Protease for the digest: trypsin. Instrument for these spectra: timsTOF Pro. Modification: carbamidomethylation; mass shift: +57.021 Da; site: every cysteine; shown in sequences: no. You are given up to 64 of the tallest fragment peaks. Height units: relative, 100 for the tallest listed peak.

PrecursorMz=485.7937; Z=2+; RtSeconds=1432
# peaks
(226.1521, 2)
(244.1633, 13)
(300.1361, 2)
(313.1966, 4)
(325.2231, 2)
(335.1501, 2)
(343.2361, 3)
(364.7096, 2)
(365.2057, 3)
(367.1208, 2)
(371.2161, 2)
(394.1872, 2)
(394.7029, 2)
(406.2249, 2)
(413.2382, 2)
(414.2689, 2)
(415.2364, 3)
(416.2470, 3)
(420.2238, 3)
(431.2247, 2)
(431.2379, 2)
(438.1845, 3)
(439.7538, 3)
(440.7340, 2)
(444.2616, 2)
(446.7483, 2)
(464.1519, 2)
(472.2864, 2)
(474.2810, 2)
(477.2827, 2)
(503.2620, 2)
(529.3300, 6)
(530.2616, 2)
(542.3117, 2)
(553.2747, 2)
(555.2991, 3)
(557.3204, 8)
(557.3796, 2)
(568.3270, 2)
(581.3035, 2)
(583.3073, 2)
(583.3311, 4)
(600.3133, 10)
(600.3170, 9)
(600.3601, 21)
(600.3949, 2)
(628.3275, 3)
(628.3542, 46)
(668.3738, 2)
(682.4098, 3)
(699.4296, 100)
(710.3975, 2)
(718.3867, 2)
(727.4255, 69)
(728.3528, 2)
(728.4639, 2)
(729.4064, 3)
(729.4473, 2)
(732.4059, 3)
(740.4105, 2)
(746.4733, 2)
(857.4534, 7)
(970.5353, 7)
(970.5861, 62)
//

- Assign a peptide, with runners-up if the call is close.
  RVGPFAVPK - fairly high, 95%

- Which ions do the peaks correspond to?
  699.43 is a7 | 727.43 is b7 | 970.59 is precursor | 628.35 is b6 | 600.36 is a6 | 244.16 is y2 | 557.32 is b5 | 313.20 is b3 | 343.24 is y3 | 710.40 is b7-NH3 | 477.28 is precursor-NH3 2+ | 414.27 is y4 | 325.22 is y3-H2O | 226.15 is y2-H2O

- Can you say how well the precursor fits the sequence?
  The calculated m/z comes out at 485.7953, for an error of -3.2 ppm.

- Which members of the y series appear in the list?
  y2, y3 and y4.

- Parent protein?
  3-oxoacyl-[acyl-carrier-protein] synthase 1 (fabB, Q57A94), residues 126 to 134.